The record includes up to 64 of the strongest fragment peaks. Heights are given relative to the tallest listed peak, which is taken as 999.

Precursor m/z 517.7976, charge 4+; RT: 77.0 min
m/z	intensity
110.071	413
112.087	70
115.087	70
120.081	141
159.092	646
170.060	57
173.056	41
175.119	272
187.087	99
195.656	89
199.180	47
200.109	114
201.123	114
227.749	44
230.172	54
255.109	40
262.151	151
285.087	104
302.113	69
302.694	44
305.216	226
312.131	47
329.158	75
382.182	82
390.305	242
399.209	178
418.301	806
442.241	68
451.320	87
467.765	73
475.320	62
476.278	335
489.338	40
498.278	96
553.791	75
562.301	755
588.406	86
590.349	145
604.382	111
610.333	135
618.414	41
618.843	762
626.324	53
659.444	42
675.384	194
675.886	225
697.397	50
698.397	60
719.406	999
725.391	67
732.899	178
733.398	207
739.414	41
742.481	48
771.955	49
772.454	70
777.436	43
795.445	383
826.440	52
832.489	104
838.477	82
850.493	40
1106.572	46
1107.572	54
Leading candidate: [+304.2071]-IWDILGDRPSLVHSR (99%)
Elemental formula: C87[13C]7H151N25[15N]2O25 | Precursor error: +3.0 ppm | Bond coverage: 12 of 14 | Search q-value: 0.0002 | From protein: Periodic tryptophan protein 1 homolog (PWP1, Q13610) | Position in protein: 412-426 | Neutral mass: 2067.161 Da | Residues the ladder does not order: G6-D7, S10-L11
Fragment matches: 719.406 b3, 418.301 b1, 618.843 y11++, 562.301 y10++, 159.092 imm W, 110.071 imm H, 795.445 y7, 476.278 y8++, 175.119 y1, 390.305 a1, 305.216 whole tag, 675.886 y12++ isotope, 733.398 y13++ isotope, 675.384 y12++, 732.899 y13++, 399.209 y3, 262.151 y2, 610.333 y11-NH3++, 201.123 internal SL, 200.109 y3++, 604.382 b2, 832.489 b4, 498.278 y4, 382.182 y3-NH3, 553.791 y10-NH3++, 329.158 internal GDR, 467.765 y8-NH3++, 112.087 imm R-NH3, 302.113 internal WD, 442.241 internal LGDR, 698.397 y6, 1107.572 y10-NH3 isotope, 1106.572 y10-NH3, 777.436 y7-H2O, 173.056 internal GD

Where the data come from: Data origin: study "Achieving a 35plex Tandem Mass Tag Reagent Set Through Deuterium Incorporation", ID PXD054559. The sample was obtained from Homo sapiens. The sample: material: cells. Proteolysis: trypsin. Tandem mass spectra were obtained by HCD.